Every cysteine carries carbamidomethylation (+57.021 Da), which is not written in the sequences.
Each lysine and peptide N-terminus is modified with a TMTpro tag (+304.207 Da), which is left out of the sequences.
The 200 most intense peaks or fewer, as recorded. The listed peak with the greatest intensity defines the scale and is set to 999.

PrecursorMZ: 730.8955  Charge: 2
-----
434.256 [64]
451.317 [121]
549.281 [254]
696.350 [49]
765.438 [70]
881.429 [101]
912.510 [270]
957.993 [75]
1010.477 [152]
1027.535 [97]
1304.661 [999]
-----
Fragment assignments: 434.256 -> b1; 451.317 -> y1; 549.281 -> b2; 696.350 -> b3; 765.438 -> y4; 881.429 -> b5; 912.510 -> y5; 1010.477 -> b6; 1027.535 -> y6
Top hit: EDFGQEK
Conf.: 0.99
Alternative assignments: none close
Mods: only the fixed ones; Chemical formula: C52[13C]14H103N11[15N]4O21; Calculated monoisotopic mass: 1459.7804 Da; Precursor mass error: -2.7 ppm; Share of listed intensity explained: 52%; Bonds covered: 5 of 6; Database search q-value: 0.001; From protein: Microtubule-associated protein 1B (MAP1B, P46821); Protein positions: 1470-1476; Organism: Homo sapiens; Observed mass: 1459.776 Da; Order not shown by the fragments: G4-Q5

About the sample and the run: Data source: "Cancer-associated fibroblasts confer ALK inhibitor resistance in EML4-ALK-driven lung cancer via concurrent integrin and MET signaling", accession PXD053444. The sample under study is from Homo sapiens. Conditions of this sample: run type: fraction series; extract: whole proteome (no phospho-enrichment); tmt channels: vehicle (DMSO) or ALK inhibitor (AL1), monoculture or coculture with fibroblasts, 4 replicates each; fraction: 08. Proteolysis was carried out with trypsin. Mass spectrometer: Q Exactive.